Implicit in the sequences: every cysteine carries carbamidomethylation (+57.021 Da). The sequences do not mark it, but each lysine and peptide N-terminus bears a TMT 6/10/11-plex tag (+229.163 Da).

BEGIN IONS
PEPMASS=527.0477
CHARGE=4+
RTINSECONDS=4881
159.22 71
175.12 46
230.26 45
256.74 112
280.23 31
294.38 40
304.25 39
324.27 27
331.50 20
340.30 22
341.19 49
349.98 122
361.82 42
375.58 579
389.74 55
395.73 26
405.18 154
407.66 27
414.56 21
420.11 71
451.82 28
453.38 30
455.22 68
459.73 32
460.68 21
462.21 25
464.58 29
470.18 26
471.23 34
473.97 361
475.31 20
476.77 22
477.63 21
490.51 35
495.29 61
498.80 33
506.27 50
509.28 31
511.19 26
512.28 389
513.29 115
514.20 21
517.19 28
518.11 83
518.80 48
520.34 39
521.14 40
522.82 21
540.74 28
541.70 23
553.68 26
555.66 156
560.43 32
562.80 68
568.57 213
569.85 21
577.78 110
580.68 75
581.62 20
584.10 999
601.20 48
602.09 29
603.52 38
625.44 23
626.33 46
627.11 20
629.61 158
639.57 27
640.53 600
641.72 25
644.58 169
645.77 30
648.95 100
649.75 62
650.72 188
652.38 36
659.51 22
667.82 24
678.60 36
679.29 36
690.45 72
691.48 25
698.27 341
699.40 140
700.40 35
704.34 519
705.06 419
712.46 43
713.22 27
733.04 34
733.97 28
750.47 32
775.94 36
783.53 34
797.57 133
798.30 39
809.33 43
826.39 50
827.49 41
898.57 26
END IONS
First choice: KYPVYGLQWHAER 99%
Modifications: only the fixed ones; Calculated mass: 2104.1624 Da; Precursor mass error: -0.3 ppm; Backbone bonds with an ion: 11 of 12; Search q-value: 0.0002; Protein: folate gamma-glutamyl hydrolase (PAPYR_10530, A0ABQ8UBF3); Taxon: Paratrimastix pyriformis; Precursor neutral mass: 2104.162 Da
Assigned peaks:
mz,ion
584.10,b6^2+
640.53,b7^2+
375.58,b2^2+ or y3
704.34,b8^2+
512.28,y4
473.97,b4^2+
698.27,y5
644.58,b12^3+
629.61,y10^2+
555.66,b5^2+
405.18,y6-NH3^2+ or y6-H2O^2+
699.40,y5 13C
797.57,b9^2+
349.98,y5^2+
513.29,y4 13C
256.74,y4^2+
577.78,b10^3+
826.39,y6
175.12,y1
304.25,y2
750.47,b2

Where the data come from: Sampled organism(s): Paratrimastix pyriformis. Sample details: material: cells; tmt channels: differential centrifugation subcellular fractions (LOPIT). Digest: trypsin. The spectra come from Orbitrap Fusion, and fragmentation was by CID. Low-resolution MS/MS; allow 0.5 m/z on fragment masses.